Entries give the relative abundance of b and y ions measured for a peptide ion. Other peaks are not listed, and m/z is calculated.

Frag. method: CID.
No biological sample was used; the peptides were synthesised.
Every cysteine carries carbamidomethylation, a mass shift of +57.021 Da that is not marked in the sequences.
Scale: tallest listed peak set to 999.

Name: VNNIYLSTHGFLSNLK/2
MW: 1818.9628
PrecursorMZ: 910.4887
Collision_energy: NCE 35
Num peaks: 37
260.197 7 y2
328.162 110 b3
374.240 45 y3
441.246 81 b4
458.256 3 y8++
461.272 177 y4
550.280 6 b10++
552.296 7 y10++
574.356 137 y5
604.309 84 b5
608.838 19 y11++
623.814 11 b11++
680.356 19 b12++
690.370 175 y12++
717.393 94 b6
721.424 104 y6
746.912 104 y13++
778.446 579 y7
780.894 36 b14++
803.933 369 y14++
804.425 369 b7
837.436 110 b15++
860.954 179 y15++
915.505 137 y8
1016.552 304 y9
1042.532 198 b9
1099.553 70 b10
1103.584 999 y10
1216.668 597 y11
1246.621 178 b11
1359.706 238 b12
1379.732 793 y12
1446.738 56 b13
1492.816 59 y13
1560.781 57 b14
1606.859 19 y14
1673.865 62 b15

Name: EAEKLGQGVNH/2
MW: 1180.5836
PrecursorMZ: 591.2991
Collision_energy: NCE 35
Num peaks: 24
201.087 27 b2
270.120 322 y2
277.638 2 y5++
330.130 130 b3
362.690 6 y7++
369.188 42 y3
407.209 3 b8++
426.210 287 y4
426.738 356 y8++
458.225 103 b4
491.259 201 y9++
513.764 21 b10++
526.778 317 y10++
554.268 197 y5
571.309 303 b5
611.290 999 y6
628.330 63 b6
724.374 659 y7
756.389 129 b7
813.410 13 b8
852.469 181 y8
912.479 217 b9
981.511 43 y9
1026.521 312 b10

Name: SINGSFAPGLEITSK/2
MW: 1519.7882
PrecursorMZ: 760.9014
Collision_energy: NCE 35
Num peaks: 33
234.145 7 y2
315.166 14 b3
335.193 33 y3
372.188 11 b4
374.216 2 y7++
422.742 5 y8++
448.277 43 y4
458.261 10 y9++
459.220 25 b5
531.795 3 y10++
575.311 8 y11++
577.319 59 y5
603.822 9 y12++
606.288 69 b6
660.843 257 y13++
677.325 109 b7
690.403 18 y6
717.385 13 y14++
747.425 36 y7
774.378 7 b8
831.400 22 b9
844.477 999 y8
915.515 703 y9
944.484 27 b10
1062.583 251 y10
1073.526 28 b11
1149.615 75 y11
1186.610 43 b12
1206.636 78 y12
1287.658 28 b13
1320.679 47 y13
1374.690 15 b14
1433.763 1 y14

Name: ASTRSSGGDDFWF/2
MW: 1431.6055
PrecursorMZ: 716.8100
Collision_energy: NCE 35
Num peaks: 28
260.124 3 b3
324.159 2 b7++
352.166 99 y2
410.183 2 b9++
416.225 29 b4
467.697 4 b10++
499.234 25 y3
503.257 28 b5
541.231 56 b11++
587.252 6 y10++
590.289 59 b6
614.261 19 y4
634.271 999 b12++
637.775 40 y11++
647.311 31 b7
681.291 28 y12++
704.332 13 b8
729.288 2 y5
786.309 13 y6
819.359 44 b9
843.331 32 y7
930.363 16 y8
934.386 75 b10
1017.395 23 y9
1081.454 424 b11
1173.496 14 y10
1267.534 44 b12
1274.544 3 y11

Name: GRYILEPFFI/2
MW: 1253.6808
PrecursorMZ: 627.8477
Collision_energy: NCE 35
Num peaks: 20
214.130 3 b2
279.170 84 y2
302.184 1 b5++
377.193 1 b3
415.232 4 b7++
426.239 7 y3
488.766 23 b8++
490.277 29 b4
523.292 416 y4
562.300 999 b9++
599.337 8 y9++
603.361 95 b5
652.334 62 y5
732.404 457 b6
765.418 17 y6
829.457 6 b7
878.502 1 y7
976.525 145 b8
1041.566 6 y8
1123.594 36 b9

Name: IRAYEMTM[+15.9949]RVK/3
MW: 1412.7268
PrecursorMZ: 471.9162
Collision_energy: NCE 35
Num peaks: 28
147.113 59 y1
171.118 15 b3++
246.181 46 y2
270.192 43 b2
275.163 26 y4++
317.171 126 b5++
325.686 88 y5++
341.230 35 b3
382.692 112 b6++
391.207 546 y6++
402.282 106 y3
433.215 107 b7++
455.728 80 y7++
504.293 172 b4
537.260 22 y8++
549.318 208 y4
572.778 91 y9++
584.784 249 b9++
633.336 999 b5
634.318 699 b10++
650.365 347 y5
764.376 244 b6
781.406 64 y6
865.424 22 b7
910.448 3 y7
1012.459 3 b8
1073.512 1 y8
1144.549 1 y9

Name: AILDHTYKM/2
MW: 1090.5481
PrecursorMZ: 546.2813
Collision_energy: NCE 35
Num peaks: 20
185.128 226 b2
278.153 173 y2
298.213 58 b3
326.177 11 b6++
340.165 81 y5++
397.679 112 y6++
413.239 93 b4
441.217 132 y3
454.221 999 y7++
471.756 607 b8++
510.763 150 y8++
542.264 1 y4
550.298 24 b5
651.346 151 b6
679.323 274 y5
794.350 350 y6
814.409 605 b7
907.434 777 y7
942.504 366 b8
1020.518 4 y8

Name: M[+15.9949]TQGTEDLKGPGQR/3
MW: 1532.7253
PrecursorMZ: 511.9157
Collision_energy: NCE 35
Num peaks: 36
152.092 1 y2++
175.119 10 y1
229.130 20 y4++
249.090 86 b2
257.640 45 y5++
303.178 3 y2
321.688 85 y6++
360.199 31 y3
377.149 53 b3
378.230 999 y7++
434.170 8 b4
435.743 99 y8++
457.252 170 y4
500.265 601 y9++
510.737 1 b9++
514.273 148 y5
535.218 5 b5
539.248 7 b10++
550.788 74 y10++
579.299 400 y11++
616.285 3 b12++
642.368 32 y6
643.328 458 y12++
664.261 11 b6
680.314 7 b13++
693.852 81 y13++
755.452 12 y7
779.288 99 b7
870.479 3 y8
892.372 10 b8
999.522 1 y9
1020.467 2 b9
1077.488 1 b10
1100.569 1 y10
1157.591 1 y11
1231.562 1 b12

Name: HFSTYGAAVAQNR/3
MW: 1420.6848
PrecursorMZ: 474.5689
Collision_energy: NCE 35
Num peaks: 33
143.071 7 b2++
145.085 1 y2++
175.119 15 y1
209.114 6 y3++
237.111 2 b4++
244.632 49 y4++
289.162 107 y2
294.167 187 y5++
318.642 4 b5++
329.685 113 y6++
347.153 27 b6++
365.204 20 y7++
372.167 3 b3
382.672 178 b7++
393.714 36 y8++
417.220 449 y3
418.190 792 b8++
467.725 455 b9++
488.258 999 y4
503.243 720 b10++
567.272 89 b11++
569.286 14 y11++
587.326 353 y5
624.294 47 b12++
642.820 36 y12++
658.363 76 y6
693.299 48 b6
729.400 25 y7
764.336 193 b7
786.422 3 y8
835.373 574 b8
934.442 34 b9
1005.479 3 b10

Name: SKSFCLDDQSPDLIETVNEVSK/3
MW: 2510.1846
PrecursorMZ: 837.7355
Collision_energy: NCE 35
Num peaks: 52
234.145 2 y2
303.166 6 b3
333.213 27 y3
338.187 1 y6++
362.178 2 b6++
450.235 15 b4
453.232 5 y8++
462.256 38 y4
477.205 3 b8++
509.774 19 y9++
541.235 25 b9++
566.316 20 y10++
576.299 243 y5
584.751 40 b10++
610.265 50 b5
633.277 12 b11++
672.356 486 y12++
675.367 227 y6
690.790 106 b12++
715.872 123 y13++
723.349 94 b6
747.332 319 b13++
776.415 437 y7
779.902 70 y14++
803.875 588 b14++
838.376 1 b7
868.396 239 b15++
894.929 57 y16++
905.457 999 y8
918.920 168 b16++
951.471 62 y17++
953.403 102 b8
968.454 109 b17++
1018.542 364 y9
1081.462 154 b9
1105.020 11 y19++
1131.626 100 y10
1168.494 316 b10
1183.047 111 b21++
1212.584 3 y21++
1246.652 27 y11
1265.547 3 b11
1343.705 106 y12
1380.574 33 b12
1430.737 21 y13
1493.658 38 b13
1558.796 1 y14
1606.742 19 b14
1673.823 1 y15
1735.784 3 b15
1788.850 1 y16
1935.900 2 b17

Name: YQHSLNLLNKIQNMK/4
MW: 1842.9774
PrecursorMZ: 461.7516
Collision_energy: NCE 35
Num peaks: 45
147.113 44 y1
196.602 1 y3++
215.098 18 b3++
254.483 13 y6+++
258.614 27 b4++
278.153 18 y2
292.129 205 b2
292.497 205 y7+++
315.156 88 b5++
317.173 50 y5++
330.192 149 y8+++
367.886 120 y9+++
372.177 108 b6++
381.221 97 y6++
392.196 64 y3
404.556 56 b10+++
428.719 251 b7++
429.188 251 b3
438.242 933 y7++
442.251 75 b11+++
443.595 269 y11+++
485.261 37 b8++
494.784 966 y8++
516.220 63 b4
518.292 226 y13+++
520.255 115 y4
542.283 109 b9++
551.326 459 y9++
560.979 109 y14+++
566.631 56 b14+++
606.330 55 b10++
608.348 999 y10++
629.304 108 b5
633.339 140 y5
664.890 42 y11++
708.406 46 y12++
743.347 122 b6
761.434 29 y6
783.923 73 b13++
849.443 3 b14++
856.431 63 b7
875.477 22 y7
969.515 4 b8
988.561 9 y8
1083.558 8 b9

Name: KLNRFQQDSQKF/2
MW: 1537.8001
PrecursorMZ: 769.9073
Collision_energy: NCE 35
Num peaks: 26
294.181 65 y2
422.240 2 y3
458.262 5 b7++
509.272 154 y4
512.330 45 b4
514.246 2 y8++
515.775 51 b8++
559.291 50 b9++
592.296 8 y9++
623.320 248 b10++
624.299 41 y5
649.318 41 y10++
659.399 45 b5
687.368 999 b11++
705.860 88 y11++
752.357 174 y6
787.457 107 b6
880.416 10 y7
915.516 142 b7
1027.484 20 y8
1030.543 557 b8
1117.575 54 b9
1183.585 14 y9
1245.633 155 b10
1297.628 12 y10
1410.712 7 y11

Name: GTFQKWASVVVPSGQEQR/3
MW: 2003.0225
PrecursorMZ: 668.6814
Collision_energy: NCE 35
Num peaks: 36
281.653 1 b5++
303.178 12 y2
352.670 1 y6++
401.196 385 y7++
410.211 2 b7++
432.220 12 y3
434.203 11 b4
450.730 89 y8++
500.265 27 y9++
503.261 57 b9++
549.799 7 y10++
552.795 339 b10++
560.279 21 y4
562.298 39 b5
593.315 158 y11++
602.330 999 b11++
617.300 92 y5
628.833 9 y12++
694.372 29 b13++
704.332 39 y6
721.873 17 y13++
722.883 40 b14++
748.378 12 b6
786.912 12 b15++
801.385 958 y7
819.415 17 b7
849.950 4 y15++
851.433 11 b16++
900.453 89 y8
906.447 13 b8
915.463 25 b17++
999.522 32 y9
1005.515 35 b9
1104.584 74 b10
1185.622 2 y11
1203.652 108 b11

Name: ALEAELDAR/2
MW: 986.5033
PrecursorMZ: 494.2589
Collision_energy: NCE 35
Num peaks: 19
175.119 42 y1
185.128 401 b2
237.637 1 y4++
246.156 223 y2
302.158 6 y5++
314.171 243 b3
361.183 366 y3
385.208 185 b4
402.198 239 y7++
458.740 59 y8++
474.267 409 y4
514.251 210 b5
603.310 390 y5
627.335 224 b6
674.347 722 y6
742.362 160 b7
803.389 999 y7
813.399 39 b8
916.473 2 y8